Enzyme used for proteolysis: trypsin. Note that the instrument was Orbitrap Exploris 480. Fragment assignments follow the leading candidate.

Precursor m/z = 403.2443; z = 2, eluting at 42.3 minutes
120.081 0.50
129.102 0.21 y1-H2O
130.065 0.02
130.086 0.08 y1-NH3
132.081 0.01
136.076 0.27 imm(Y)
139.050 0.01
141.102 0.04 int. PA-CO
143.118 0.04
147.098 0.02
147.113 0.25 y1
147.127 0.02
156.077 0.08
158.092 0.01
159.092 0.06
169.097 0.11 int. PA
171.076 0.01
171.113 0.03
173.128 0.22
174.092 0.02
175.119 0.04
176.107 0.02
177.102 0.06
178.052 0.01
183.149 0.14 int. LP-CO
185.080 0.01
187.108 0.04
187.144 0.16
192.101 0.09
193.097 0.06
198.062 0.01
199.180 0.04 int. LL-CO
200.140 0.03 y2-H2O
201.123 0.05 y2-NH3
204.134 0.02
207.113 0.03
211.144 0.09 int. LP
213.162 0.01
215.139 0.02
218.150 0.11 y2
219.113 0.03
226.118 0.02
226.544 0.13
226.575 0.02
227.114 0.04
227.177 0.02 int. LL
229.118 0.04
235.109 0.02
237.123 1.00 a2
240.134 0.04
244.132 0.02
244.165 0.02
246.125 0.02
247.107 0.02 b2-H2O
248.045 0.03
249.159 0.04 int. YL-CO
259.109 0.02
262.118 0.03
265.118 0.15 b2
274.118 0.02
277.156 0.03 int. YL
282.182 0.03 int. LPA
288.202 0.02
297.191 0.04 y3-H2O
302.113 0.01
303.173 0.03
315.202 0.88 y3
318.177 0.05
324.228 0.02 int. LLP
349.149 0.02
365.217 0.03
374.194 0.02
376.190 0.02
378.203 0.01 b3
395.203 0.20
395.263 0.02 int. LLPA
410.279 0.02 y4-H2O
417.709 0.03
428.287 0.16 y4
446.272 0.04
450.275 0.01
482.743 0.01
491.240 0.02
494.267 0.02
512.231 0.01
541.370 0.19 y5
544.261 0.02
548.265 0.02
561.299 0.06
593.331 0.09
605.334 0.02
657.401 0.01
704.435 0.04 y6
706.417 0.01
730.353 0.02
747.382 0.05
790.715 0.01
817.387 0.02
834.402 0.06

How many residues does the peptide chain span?
7 residues in total.

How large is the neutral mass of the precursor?
Take the m/z, subtract 1.00728, multiply what remains by 2, and you get 804.474 Da.

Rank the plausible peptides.
* TYLLPAK | almost certain
Likely interfering peptide: LGGFSWDKNGK/3 at m/z 403.54, with b2 171.11, y2 204.13, y3 318.18, y4 446.27, y5 561.30, y6 747.38